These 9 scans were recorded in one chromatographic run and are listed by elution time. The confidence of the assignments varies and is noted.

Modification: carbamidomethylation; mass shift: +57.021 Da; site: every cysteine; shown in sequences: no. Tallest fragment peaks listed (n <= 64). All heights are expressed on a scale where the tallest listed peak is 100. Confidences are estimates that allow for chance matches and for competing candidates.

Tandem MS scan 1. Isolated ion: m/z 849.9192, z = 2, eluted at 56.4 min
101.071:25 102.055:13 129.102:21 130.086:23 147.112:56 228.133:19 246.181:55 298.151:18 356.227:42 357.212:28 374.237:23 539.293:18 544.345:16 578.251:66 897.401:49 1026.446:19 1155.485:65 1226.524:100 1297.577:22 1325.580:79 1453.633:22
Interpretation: [Delta:H(2)C(2)]-RDIQENDEEAVQVK, probability 85%
Error: +1.1 ppm
Fragment ions: b10+ = 1226.52 | b11+ = 1325.58 | b9++ = 578.25 | b9+ = 1155.49 | y1+ = 147.11 | y2+ = 246.18 | b7+ = 897.40 | y3-H2O+ = 356.23 | y3-NH3+ = 357.21 | imm Q = 101.07 | y3+ = 374.24 | y1-NH3+ = 130.09 | b12+ = 1453.63 | y1-H2O+ = 129.10 | b8+ = 1026.45 | int(VQ) = 228.13 | b2+ = 298.15 | b4+ = 539.29 | y5+ = 544.35 | imm E = 102.06

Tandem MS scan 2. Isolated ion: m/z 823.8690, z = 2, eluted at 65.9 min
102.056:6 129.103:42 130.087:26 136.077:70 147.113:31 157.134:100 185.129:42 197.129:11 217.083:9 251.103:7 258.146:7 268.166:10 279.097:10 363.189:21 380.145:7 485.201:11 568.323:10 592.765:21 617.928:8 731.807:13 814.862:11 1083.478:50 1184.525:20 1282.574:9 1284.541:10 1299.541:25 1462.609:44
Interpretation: AIYDTPCIQAESEK, carrying a sodium ion in place of a proton (+21.982 Da) at an undetermined site, probability 40%
Fragment ions: a2+ = 157.13 | imm Y = 136.08 | y9+ = 1083.48 | y12+ = 1462.61 | b2+ = 185.13 | y1-H2O+ = 129.10 | y1+ = 147.11 | y1-NH3+ = 130.09 | y11+ = 1299.54 | y3+ = 363.19 | y10++ = 592.77 | y10+ = 1184.53 | y12++ = 731.81 | precursor-H2O++ = 814.86 | y8-NH3++ = 485.20 | int(YD) = 279.10 | b11+ = 1284.54 | int(DT) = 217.08 | int(YD-CO) = 251.10 | y2-H2O+ = 258.15 | int(YDT) = 380.15 | imm E = 102.06

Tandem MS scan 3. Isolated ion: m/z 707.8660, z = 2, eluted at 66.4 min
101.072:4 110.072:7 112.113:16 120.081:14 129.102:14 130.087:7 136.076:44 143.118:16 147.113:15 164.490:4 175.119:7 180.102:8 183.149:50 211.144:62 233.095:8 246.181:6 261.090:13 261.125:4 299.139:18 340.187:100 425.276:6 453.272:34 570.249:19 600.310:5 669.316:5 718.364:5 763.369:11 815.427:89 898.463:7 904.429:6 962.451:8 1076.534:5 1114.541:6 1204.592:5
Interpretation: [Delta:H(2)C(2)]-IAELM[Oxidation]PGASGAEVK, probability 85%
Error: +0.1 ppm
Fragment ions: b3+ = 340.19 | y9+ = 815.43 | b2+ = 211.14 | a2+ = 183.15 | b4+ = 453.27 | a1+ = 112.11 | y1+ = 147.11 | y1-H2O+ = 129.10 | y10+ = 962.45 | y1-NH3+ = 130.09 | y10-CH4SO+ = 898.46 | y2+ = 246.18 | a4+ = 425.28 | b5+ = 600.31 | y12+ = 1204.59 | y8+ = 718.36 | int(LM[Oxidation]) = 261.13

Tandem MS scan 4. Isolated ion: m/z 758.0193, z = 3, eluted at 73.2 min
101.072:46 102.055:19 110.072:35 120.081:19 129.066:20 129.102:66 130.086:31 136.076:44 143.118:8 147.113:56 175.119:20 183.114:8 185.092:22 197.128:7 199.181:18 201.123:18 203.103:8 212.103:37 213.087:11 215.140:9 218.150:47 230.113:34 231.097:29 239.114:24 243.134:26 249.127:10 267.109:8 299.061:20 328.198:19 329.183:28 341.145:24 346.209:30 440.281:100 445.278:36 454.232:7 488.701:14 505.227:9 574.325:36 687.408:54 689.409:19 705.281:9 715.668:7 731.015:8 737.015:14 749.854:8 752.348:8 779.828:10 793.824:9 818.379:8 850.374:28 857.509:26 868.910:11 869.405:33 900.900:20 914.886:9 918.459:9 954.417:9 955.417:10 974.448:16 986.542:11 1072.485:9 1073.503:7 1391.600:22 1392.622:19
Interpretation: GATELTHEDYM[Oxidation]EGILEVQAK with a sodium ion in place of a proton (+21.982 Da); the site is not settled, probability 90%
Fragment ions: y1-H2O+ = 129.10 | y1+ = 147.11 | y6+ = 687.41 | y2+ = 218.15 | a2+ = 101.07 | imm Y = 136.08 | b3-H2O+ = 212.10 | y4+ = 445.28 | y5+ = 574.33 | imm H = 110.07 | b3+ = 230.11 | y1-NH3+ = 130.09 | y3+ = 346.21 | int(TE) = 231.10 | y14++ = 850.37 | y3-NH3+ = 329.18 | y8+ = 857.51 | int(EL) = 243.13 | b4-H2O+ = 341.15 | int(TH) = 239.11 | b2+ = 129.07 | y15++ = 900.90 | imm E = 102.06 | y3-H2O+ = 328.20 | y2-NH3+ = 201.12 | b9++ = 488.70 | int(TE-H2O) = 213.09 | y15-CH4SO++ = 868.91 | y9+ = 986.54 | y18++ = 1072.49 | int(LT) = 215.14 | int(TE-CO) = 203.10 | precursor-NH3+++ = 752.35 | b5-H2O+ = 454.23 | int(LT-H2O) = 197.13

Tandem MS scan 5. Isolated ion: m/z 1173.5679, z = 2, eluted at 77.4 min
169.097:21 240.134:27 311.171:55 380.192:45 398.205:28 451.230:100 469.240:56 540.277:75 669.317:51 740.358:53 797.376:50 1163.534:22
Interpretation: [Delta:H(2)C(2)]-AAAASAAEAGIATTGTEDSDDALLK, probability 40%
Fragment ions: b6-H2O+ = 451.23 | b7+ = 540.28 | b6+ = 469.24 | b4+ = 311.17 | b9+ = 740.36 | b8+ = 669.32 | b10+ = 797.38 | b5-H2O+ = 380.19 | b5+ = 398.21 | b3+ = 240.13 | y11+ = 1163.53 | b2+ = 169.10

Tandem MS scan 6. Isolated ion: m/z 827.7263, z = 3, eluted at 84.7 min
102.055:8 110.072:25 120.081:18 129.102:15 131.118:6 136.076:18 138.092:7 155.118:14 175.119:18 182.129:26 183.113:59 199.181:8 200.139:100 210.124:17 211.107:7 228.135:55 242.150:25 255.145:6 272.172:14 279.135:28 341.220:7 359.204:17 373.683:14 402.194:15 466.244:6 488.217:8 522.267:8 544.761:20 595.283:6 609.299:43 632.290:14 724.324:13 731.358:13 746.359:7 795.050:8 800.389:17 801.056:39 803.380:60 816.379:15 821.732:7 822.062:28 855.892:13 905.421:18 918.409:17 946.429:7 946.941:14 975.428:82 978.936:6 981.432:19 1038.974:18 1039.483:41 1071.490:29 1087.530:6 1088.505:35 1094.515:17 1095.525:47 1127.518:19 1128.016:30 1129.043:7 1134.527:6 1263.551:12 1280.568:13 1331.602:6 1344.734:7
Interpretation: QVLGQM[Oxidation]VIDEELLGDGHSYSPR with a sodium ion in place of a proton (+21.982 Da); the site is not settled, probability 90%
Fragment ions: a2+ = 200.14 | y9+ = 975.43 | y7+ = 803.38 | b2+ = 228.14 | y20-CH4SO++ = 1095.53 | y5+ = 609.30 | y10+ = 1088.51 | y20++ iso1 = 1128.02 | y10-NH3+ = 1071.49 | imm H = 110.07 | y10++ = 544.76 | y20++ = 1127.52 | imm Y = 136.08 | y1+ = 175.12 | y8+ = 918.41 | y3+ = 359.20 | b2-H2O+ = 210.12 | y7++ = 402.19 | y6++ = 373.68 | y2+ = 272.17 | b11-NH3+ = 1263.55 | y9++ = 488.22 | imm E = 102.06 | y4+ = 522.27 | y6+ = 746.36 | b3+ = 341.22 | b2-NH3+ = 211.11 | precursor-H2O+++ = 821.73 | y2-NH3+ = 255.15

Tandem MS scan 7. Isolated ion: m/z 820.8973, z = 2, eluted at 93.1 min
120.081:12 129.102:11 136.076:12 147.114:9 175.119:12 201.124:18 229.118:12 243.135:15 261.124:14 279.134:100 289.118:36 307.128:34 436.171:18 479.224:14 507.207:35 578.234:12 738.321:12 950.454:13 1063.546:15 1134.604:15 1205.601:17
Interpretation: [Acetyl]-TYEAALETIQNMSK, probability 90%
Error: +2.3 ppm
Fragment ions: a2+ = 279.13 | b2-H2O+ = 289.12 | b4+ = 507.21 | b2+ = 307.13 | b3+ = 436.17 | y11+ = 1205.60 | y9+ = 1063.55 | y10+ = 1134.60 | int(LE) = 243.14 | y4+ = 479.22 | y8+ = 950.45 | b5+ = 578.23 | imm Y = 136.08 | y1-H2O+ = 129.10 | y1+ = 147.11

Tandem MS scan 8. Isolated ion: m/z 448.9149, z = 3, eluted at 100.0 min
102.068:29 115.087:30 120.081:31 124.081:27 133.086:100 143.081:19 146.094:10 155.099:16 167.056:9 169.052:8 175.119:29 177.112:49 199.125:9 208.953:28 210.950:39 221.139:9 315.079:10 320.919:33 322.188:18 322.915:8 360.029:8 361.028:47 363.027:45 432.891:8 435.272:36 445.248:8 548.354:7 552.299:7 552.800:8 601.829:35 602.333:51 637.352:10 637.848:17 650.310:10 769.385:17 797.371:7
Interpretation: AAVESLGFILFR plus a sodium ion in place of a proton (+21.982 Da), site not determined, probability 90%
Fragment ions: y10++ iso1 = 602.33 | y3+ = 435.27 | y10++ = 601.83 | imm F = 120.08 | a2+ = 115.09 | y1+ = 175.12 | b2+ = 143.08 | y2+ = 322.19 | a8+ = 769.39 | y11++ = 637.35 | b7+ = 650.31 | y9++ iso1 = 552.80 | y4+ = 548.35 | y9++ = 552.30 | b8+ = 797.37

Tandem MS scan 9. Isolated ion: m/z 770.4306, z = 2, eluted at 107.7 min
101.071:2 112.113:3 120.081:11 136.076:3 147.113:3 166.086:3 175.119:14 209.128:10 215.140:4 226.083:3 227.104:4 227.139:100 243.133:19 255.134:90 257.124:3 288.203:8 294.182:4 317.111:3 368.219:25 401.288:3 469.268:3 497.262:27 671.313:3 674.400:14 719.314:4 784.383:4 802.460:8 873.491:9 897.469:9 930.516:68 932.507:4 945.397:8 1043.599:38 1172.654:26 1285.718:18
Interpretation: [Delta:H(2)C(2)]-DILEIGAQWSILR, probability 80%
Fragment ions: a2+ = 227.14 | b2+ = 255.13 | y8+ = 930.52 | y9+ = 1043.60 | b4+ = 497.26 | y10+ = 1172.65 | b3+ = 368.22 | int(LE) = 243.13 | y11+ = 1285.72 | y5+ = 674.40 | y1+ = 175.12 | y7+ = 873.49 | y2+ = 288.20 | y6+ = 802.46 | int(LE-CO) = 215.14 | int(GAQ) = 257.12 | y3+ = 401.29 | a4+ = 469.27 | imm Q = 101.07

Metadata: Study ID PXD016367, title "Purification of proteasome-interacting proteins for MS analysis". The sample is from Homo sapiens. Conditions of this sample: strain: HCT116; material: cells; genotype: PSMD6-EGFP-3xFLAG knock-in (homozygous); treatment: formaldehyde cross-linking 0.2%; extract: anti-FLAG pull-down, FLAG peptide elution. The digestion used trypsin. These are HCD spectra acquired on Q Exactive.